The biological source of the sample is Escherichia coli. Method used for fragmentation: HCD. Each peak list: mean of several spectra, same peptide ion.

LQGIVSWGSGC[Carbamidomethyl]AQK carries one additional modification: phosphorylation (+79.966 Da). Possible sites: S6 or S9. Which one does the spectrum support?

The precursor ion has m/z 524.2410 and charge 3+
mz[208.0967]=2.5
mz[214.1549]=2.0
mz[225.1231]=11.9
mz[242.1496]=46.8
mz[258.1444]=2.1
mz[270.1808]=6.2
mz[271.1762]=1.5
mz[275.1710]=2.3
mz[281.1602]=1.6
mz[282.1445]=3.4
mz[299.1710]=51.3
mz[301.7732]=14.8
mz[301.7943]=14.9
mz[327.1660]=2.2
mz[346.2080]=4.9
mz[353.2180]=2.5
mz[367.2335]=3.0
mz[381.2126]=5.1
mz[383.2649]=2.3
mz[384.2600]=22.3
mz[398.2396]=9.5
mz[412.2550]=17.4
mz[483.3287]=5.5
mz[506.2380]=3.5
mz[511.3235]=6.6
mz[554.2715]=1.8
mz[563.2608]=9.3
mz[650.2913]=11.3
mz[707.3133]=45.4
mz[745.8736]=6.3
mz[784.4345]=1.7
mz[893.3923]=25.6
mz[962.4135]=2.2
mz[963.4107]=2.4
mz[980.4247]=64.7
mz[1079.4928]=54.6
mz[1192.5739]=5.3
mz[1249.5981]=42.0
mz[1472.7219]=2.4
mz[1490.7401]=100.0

Fits S6, not S9: y6+ at 650.2913, y7+ at 707.3133 and y8+ at 893.3923. The site is S6: LQGIVS[Phospho]WGSGC[Carbamidomethyl]AQK.

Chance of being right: 0.99
What each peak is: y2+ 275.1710, y3+ 346.2080, y4+ 506.2380, y5+ 563.2608, y6+ 650.2913, y7+ 707.3133, y8+ 893.3923, b2+ 242.1496, b3+ 299.1710, b4+ 412.2550, b5+ 511.3235, y2-NH3+ 258.1444, y9-H3PO4+ 962.4135, b2-NH3+ 225.1231, b3-H2O+ 281.1602, a2+ 214.1549, a3+ 271.1762, a4+ 384.2600, a5+ 483.3287, int(GIV) 270.1808, int(QGIV) 398.2396, y9-H3PO4+ iso1 963.4107